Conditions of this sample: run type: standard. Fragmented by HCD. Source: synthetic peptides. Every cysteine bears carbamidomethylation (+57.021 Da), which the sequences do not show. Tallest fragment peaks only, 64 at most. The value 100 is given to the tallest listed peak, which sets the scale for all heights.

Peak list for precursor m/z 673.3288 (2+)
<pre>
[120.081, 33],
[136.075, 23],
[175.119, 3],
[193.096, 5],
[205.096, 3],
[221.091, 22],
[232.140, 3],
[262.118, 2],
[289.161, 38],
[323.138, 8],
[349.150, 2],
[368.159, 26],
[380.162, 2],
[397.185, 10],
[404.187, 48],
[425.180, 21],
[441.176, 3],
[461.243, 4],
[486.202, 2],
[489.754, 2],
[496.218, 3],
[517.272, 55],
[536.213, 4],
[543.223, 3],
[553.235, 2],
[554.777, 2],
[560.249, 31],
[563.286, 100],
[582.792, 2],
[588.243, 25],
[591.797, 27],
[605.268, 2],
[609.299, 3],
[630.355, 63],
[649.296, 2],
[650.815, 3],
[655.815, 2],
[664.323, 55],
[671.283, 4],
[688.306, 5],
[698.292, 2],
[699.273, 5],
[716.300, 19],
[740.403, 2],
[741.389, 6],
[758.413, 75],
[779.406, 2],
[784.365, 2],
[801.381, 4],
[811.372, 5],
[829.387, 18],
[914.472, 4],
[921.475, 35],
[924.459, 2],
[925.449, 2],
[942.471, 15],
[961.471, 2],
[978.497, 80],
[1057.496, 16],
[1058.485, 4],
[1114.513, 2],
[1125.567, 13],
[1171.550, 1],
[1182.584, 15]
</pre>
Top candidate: YGFGYQLLDGGR
Posterior probability: 99%
Could also be: n/a
Formula: C62H88N16O18
Calculated mass: 1344.6463 Da
Bonds covered: 11 of 11
Ions assigned:
| m/z | ion |
|---|---|
| 120.081 | Imm-F |
| 136.075 | Imm-Y |
| 175.119 | y1 |
| 193.096 | a2 |
| 205.096 | int GF |
| 221.091 | b2 |
| 232.140 | y2 |
| 262.118 | int GFG |
| 289.161 | y3 |
| 349.150 | int GYQ |
| 368.159 | b3 |
| 397.185 | a4 |
| 404.187 | y4 |
| 425.180 | b4 |
| 461.243 | y8^2+ |
| 489.754 | y9^2+ |
| 496.218 | int FGYQ |
| 517.272 | y5 |
| 554.777 | y10-NH3^2+ |
| 560.249 | a5 |
| 563.286 | y10^2+ |
| 582.792 | y11-H2O^2+ |
| 588.243 | b5 |
| 591.797 | y11^2+ |
| 630.355 | y6 |
| 664.323 | precursor-H2O^2+ |
| 688.306 | a6 |
| 698.292 | b6-H2O |
| 699.273 | b6-NH3 |
| 716.300 | b6 |
| 740.403 | y7-H2O |
| 741.389 | y7-NH3 |
| 758.413 | y7 |
| 811.372 | b7-H2O |
| 829.387 | b7 |
| 914.472 | a8 |
| 921.475 | y8 |
| 924.459 | b8-H2O |
| 925.449 | b8-NH3 |
| 942.471 | b8 |
| 961.471 | y9-NH3 |
| 978.497 | y9 |
| 1057.496 | b9 |
| 1114.513 | b10 |
| 1125.567 | y10 |
| 1182.584 | y11 |